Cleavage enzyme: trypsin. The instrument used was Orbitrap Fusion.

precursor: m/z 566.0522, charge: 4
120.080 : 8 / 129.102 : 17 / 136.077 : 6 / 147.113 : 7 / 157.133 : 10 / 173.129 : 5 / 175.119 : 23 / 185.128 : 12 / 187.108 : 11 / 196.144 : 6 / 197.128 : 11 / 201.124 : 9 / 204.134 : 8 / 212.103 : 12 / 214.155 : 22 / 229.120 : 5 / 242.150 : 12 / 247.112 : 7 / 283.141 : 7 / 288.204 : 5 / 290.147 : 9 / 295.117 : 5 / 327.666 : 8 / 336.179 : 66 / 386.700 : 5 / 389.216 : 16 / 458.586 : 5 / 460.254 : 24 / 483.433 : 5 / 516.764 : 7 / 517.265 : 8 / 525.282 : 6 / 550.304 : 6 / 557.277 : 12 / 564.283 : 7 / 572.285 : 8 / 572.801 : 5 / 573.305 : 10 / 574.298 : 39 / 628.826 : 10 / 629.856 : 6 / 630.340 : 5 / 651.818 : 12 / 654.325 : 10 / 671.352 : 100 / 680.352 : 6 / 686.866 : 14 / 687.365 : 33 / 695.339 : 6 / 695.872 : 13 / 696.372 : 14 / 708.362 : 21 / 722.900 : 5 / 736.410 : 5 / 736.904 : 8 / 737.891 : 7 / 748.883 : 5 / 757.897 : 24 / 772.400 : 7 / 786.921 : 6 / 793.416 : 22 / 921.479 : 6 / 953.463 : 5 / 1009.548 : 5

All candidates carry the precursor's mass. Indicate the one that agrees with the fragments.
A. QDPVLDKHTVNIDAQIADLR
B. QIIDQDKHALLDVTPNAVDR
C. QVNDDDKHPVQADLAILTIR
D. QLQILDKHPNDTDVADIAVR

Option B. Tally of matched b and y ions: 4 for A, 13 for B, 3 for C and 3 for D.

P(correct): 0.99
Peak identities: 157.133: internal AL-CO, 173.129: internal VT-CO, 175.119: y1, 185.128: internal AL, 201.124: internal VT, 212.103: internal PN, 214.155: a2, 229.120: internal ID, 242.150: b2, 283.141: internal PNA, 290.147: y2, 327.666: y6-NH3++, 336.179: y6++, 386.700: y7++, 389.216: y3, 460.254: y4, 516.764: b9-NH3++, 517.265: b9-NH3++ isotope, 525.282: b9++, 557.277: y5-NH3, 573.305: b10-NH3++, 574.298: y5, 629.856: b11-NH3++, 654.325: y6-NH3, 671.352: y6, 686.866: b12-H2O++, 687.365: b12-NH3++, 695.339: b6-H2O, 695.872: b12++, 696.372: b19+++, 736.410: b13-H2O++, 736.904: b13-NH3++, 772.400: y7, 786.921: b14-H2O++